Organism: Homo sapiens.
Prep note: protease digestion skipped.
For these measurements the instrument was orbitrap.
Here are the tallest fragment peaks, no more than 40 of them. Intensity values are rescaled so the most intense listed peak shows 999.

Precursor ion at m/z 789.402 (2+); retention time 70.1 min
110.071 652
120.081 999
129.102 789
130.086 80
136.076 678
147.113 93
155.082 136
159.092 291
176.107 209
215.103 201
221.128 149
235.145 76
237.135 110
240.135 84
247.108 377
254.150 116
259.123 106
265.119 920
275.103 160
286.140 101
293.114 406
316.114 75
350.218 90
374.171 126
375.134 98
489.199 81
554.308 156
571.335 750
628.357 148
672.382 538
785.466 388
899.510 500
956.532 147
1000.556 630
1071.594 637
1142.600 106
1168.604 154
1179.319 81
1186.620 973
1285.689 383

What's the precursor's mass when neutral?
By the relation M = (m/z − 1.00728) × 2, M is 1576.789 Da.

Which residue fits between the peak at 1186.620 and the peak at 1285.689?
The residue mass of valine (V) is 99.068, which matches the gap of 99.069.

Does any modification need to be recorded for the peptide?
None.

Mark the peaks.
y4 at 571.335, y5 +T at 672.382, y6 +L at 785.466, y7 +N at 899.510, y8 +T at 1000.556, y9 +A at 1071.594, y10 +D at 1186.620, y11 +V at 1285.689, b2 +EY at 293.114, y4-NH3 at 554.308, y10-H2O at 1168.604, b2-H2O at 275.103, b3-H2O at 374.171, b4-H2O at 489.199, a2 at 265.119, VD internal at 215.103, VDA internal at 286.140, Imm-Y at 136.076, Imm-W at 159.092

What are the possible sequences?
EYVDATNLTPRLW (confidence 0.99)

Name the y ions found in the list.
y4, y5, y6, y7, y8, y9, y10 and y11.

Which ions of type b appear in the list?
b2.

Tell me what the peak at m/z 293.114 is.
m/z 293.114 = b2; the first 2 residues (EY), charge 1+.

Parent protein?
Beta-hexosaminidase subunit beta (HEXB, P07686), residues 491 to 503.